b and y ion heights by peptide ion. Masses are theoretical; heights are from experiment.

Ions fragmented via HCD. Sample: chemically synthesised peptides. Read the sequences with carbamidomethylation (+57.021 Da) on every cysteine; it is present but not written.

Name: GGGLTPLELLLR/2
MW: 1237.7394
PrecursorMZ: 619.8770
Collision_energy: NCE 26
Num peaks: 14
172.072 23 b3
175.119 43 y1
285.156 129 b4
288.203 33 y2
386.203 390 b5
401.287 28 y3
427.279 169 y7++
477.803 163 y8++
514.371 38 y4
596.340 17 b7
643.414 33 y5
756.498 27 y6
853.551 999 y7
954.598 264 y8

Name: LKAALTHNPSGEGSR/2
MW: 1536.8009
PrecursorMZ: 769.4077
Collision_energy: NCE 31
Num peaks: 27
175.119 119 y1
242.186 125 b2
313.223 95 b3
319.172 163 y3
384.261 215 b4
470.715 109 y9++
497.345 175 b5
505.237 45 y5
521.239 83 y10++
577.781 52 y11++
592.269 67 y6
598.392 134 b6
613.300 298 y12++
648.818 786 y13++
689.321 999 y7
712.866 361 y14++
735.451 194 b7
803.364 649 y8
849.494 290 b8
940.423 821 y9
946.547 19 b9
1041.471 912 y10
1154.555 332 y11
1219.643 55 b12
1225.592 243 y12
1296.629 348 y13
1363.696 25 b14

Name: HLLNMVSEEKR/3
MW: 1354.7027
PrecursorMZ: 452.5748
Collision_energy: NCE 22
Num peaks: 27
152.111 26 y2++
175.119 47 y1
216.632 21 y3++
239.642 11 b4++
251.150 97 b2
303.214 60 y2
305.163 42 b5++
324.669 151 y5++
354.697 64 b6++
364.234 15 b3
374.203 54 y6++
398.213 51 b7++
432.257 73 y3
439.724 30 y7++
478.277 352 b4
496.745 28 y8++
553.287 254 y9++
561.299 112 y4
609.318 686 b5
609.829 147 y10++
648.331 999 y5
708.386 76 b6
747.400 91 y6
795.418 19 b7
924.461 12 b8
992.483 14 y8
1053.503 22 b9

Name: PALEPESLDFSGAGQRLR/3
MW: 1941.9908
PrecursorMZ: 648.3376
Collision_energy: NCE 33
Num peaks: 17
169.097 389 b2
175.119 78 y1
282.181 172 b3
288.203 12 y2
411.224 130 b4
496.275 246 y9++
553.789 36 y10++
610.331 21 y11++
653.847 99 y12++
718.368 38 y13++
724.351 11 b7
766.894 999 y14++
831.416 176 y15++
837.435 10 b8
887.958 282 y16++
923.476 184 y17++
991.543 27 y9

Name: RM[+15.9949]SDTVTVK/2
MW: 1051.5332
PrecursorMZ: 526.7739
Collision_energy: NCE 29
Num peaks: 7
147.113 999 y1
246.181 272 y2
347.229 198 y3
506.203 197 b4
706.319 251 b6
807.367 643 b7
906.435 474 b8

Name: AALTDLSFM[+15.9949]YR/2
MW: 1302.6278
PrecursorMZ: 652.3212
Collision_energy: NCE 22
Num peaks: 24
143.081 142 b2
175.119 67 y1
256.166 420 b3
338.182 132 y2
357.213 329 b4
416.705 12 y6++
472.240 293 b5
474.218 12 y7++
485.218 146 y3
524.742 133 y8++
581.284 562 y9++
585.324 256 b6
616.803 52 y10++
632.286 457 y4
672.356 99 b7
719.318 999 y5
819.425 18 b8
832.402 439 y6
947.429 693 y7
966.460 34 b9
1048.477 846 y8
1129.523 21 b10
1161.561 106 y9
1232.598 3 y10

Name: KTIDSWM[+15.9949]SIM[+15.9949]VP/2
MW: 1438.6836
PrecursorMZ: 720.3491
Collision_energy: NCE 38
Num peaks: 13
116.071 999 y1
215.139 248 y2
230.150 50 b2
343.234 59 b3
366.190 28 b6++
439.707 69 b7++
458.261 135 b4
483.223 35 b8++
545.293 75 b5
731.372 169 b6
878.408 132 b7
965.440 246 b8
1078.524 111 b9

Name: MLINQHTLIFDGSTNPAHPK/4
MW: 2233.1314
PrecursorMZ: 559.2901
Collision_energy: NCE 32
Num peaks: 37
147.113 33 y1
244.166 296 y2
245.132 296 b2
275.161 240 y5++
332.182 47 y6++
358.216 33 b3
381.224 133 y3
382.706 25 y7++
419.716 20 b7++
426.222 24 y8++
452.262 88 y4
454.733 32 y9++
472.259 12 b4
476.258 87 b8++
512.246 24 y10++
532.800 58 b9++
549.314 999 y5
585.781 31 y11++
606.334 27 b10++
663.357 263 y6
663.847 35 b11++
664.010 17 y18+++
692.358 35 b12++
735.874 14 b13++
737.376 17 b6
764.405 133 y7
817.918 16 y15++
838.424 51 b7
851.437 36 y8
908.458 94 y9
938.969 22 y17++
951.508 108 b8
1023.485 78 y10
1064.592 111 b9
1170.554 46 y11
1211.661 17 b10
1383.709 15 b12

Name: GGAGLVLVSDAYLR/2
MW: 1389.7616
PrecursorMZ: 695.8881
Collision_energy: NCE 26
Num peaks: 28
175.119 36 y1
186.087 19 b3
243.109 138 b4
288.203 36 y2
356.193 452 b5
412.219 4 y7++
451.266 49 y3
455.261 401 b6
468.761 6 y8++
518.295 12 y9++
522.303 80 y4
568.345 196 b7
574.837 7 y10++
603.348 5 y11++
637.330 115 y5
638.867 5 y12++
667.414 101 b8
724.362 545 y6
754.446 22 b9
823.431 591 y7
869.473 5 b10
936.515 999 y8
940.510 6 b11
1035.583 572 y9
1103.573 6 b12
1148.667 34 y10
1205.689 24 y11
1216.657 5 b13

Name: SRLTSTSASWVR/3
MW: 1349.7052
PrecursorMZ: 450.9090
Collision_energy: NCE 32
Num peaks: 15
175.119 240 y1
244.140 90 b2
274.153 40 y4++
274.187 268 y2
357.224 54 b3
458.272 188 b4
460.267 405 y3
545.304 209 b5
547.299 999 y4
618.336 610 y5
646.352 127 b6
705.368 428 y6
733.384 178 b7
804.421 72 b8
806.416 17 y7

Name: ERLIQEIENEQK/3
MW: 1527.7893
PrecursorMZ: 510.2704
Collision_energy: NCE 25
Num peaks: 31
147.113 58 y1
200.121 5 b3++
256.663 13 b4++
259.632 5 y4++
275.171 70 y2
286.151 26 b2
320.692 149 b5++
324.153 22 y5++
380.695 121 y6++
385.214 237 b6++
399.235 120 b3
404.214 34 y3
441.756 37 b7++
445.217 10 y7++
506.277 13 b8++
509.246 20 y8++
512.319 478 b4
518.257 311 y4
563.299 5 b9++
627.820 18 b10++
640.378 270 b5
647.299 999 y5
700.381 4 y11++
760.384 365 y6
769.420 730 b6
882.504 65 b7
889.426 296 y7
1011.547 21 b8
1017.485 19 y8
1125.590 4 b9
1254.632 4 b10